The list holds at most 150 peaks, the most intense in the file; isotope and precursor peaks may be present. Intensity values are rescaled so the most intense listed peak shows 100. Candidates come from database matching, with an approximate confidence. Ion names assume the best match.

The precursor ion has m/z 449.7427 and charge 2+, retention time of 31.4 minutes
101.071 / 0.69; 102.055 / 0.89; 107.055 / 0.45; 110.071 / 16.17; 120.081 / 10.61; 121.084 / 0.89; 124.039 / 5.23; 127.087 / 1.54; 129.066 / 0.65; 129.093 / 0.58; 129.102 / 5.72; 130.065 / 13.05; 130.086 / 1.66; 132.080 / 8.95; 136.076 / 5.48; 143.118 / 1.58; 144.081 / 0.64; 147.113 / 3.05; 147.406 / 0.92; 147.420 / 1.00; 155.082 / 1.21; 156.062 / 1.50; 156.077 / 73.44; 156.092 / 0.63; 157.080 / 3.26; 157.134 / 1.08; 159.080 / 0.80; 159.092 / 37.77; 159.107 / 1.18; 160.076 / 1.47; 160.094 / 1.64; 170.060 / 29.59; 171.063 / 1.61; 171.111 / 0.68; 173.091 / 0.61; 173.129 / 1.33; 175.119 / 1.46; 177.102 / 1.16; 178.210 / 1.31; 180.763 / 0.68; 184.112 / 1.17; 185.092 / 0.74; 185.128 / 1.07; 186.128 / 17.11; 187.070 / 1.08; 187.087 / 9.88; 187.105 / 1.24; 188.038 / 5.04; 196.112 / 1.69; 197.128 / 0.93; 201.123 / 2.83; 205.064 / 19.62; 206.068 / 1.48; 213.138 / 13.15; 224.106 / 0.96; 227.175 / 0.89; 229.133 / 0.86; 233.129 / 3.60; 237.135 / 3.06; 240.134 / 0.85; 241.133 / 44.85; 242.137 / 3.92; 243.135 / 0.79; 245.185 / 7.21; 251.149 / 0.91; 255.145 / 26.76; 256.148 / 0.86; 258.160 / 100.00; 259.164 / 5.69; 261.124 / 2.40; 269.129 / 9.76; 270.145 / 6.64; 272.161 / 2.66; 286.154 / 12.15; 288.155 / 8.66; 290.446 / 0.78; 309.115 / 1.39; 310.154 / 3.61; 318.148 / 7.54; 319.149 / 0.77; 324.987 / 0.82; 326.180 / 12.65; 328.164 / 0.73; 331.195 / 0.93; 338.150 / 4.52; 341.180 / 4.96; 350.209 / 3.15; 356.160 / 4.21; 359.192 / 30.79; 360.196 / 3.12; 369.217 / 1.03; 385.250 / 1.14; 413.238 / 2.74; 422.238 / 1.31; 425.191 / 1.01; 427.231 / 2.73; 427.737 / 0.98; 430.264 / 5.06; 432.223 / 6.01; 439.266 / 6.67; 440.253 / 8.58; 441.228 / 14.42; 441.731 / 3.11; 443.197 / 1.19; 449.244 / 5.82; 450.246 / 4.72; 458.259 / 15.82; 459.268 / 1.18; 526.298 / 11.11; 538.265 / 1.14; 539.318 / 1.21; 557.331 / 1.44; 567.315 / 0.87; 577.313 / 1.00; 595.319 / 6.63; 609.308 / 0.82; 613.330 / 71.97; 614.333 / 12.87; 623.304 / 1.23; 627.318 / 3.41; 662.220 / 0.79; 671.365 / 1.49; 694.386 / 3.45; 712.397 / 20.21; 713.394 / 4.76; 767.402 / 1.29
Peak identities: imm H at 110.071, internal AV-CO at 143.118, y1 at 156.077, y1 iso1 at 157.080, internal LA-CO at 157.134, imm W at 159.092, imm W iso1 at 160.094, internal AV at 171.111, internal SL-CO at 173.129, internal LA at 185.128, internal VS at 187.105, internal SL at 201.123, y2-H2O at 237.135, y2 at 255.145, y2 iso1 at 256.148, a2 at 258.160, a2 iso1 at 259.164, internal SSL-H2O at 270.145, internal SLA at 272.161, b2 at 286.154, internal SSL at 288.155, y3 at 326.180, internal SSLA at 359.192, internal SSLA iso1 at 360.196, y4 at 439.266, prec-NH3 2+ at 441.228, prec-NH3 2+ iso1 at 441.731, y5 at 526.298, y6-H2O at 595.319, y6 at 613.330, y6 iso1 at 614.333, y7-H2O at 694.386, y7 at 712.397, y7 iso1 at 713.394
Plausible peptides:
1) WVSSLAVH: 0.99
Modified residues: none | Calculated monoisotopic mass: 897.4709 Da | Precursor mass error: -0.0 ppm | Share of listed intensity explained: 59% | Backbone bonds with an ion: 7 of 7 | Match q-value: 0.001 | Precursor neutral mass: 897.471 Da | Peptide ends: one end was not made by the enzyme

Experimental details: Conditions of this sample: run type: standard; material: synthetic tryptic peptide pool. Data were collected with HCD fragmentation on Orbitrap Fusion ETD. Sample: chemically synthesised peptides.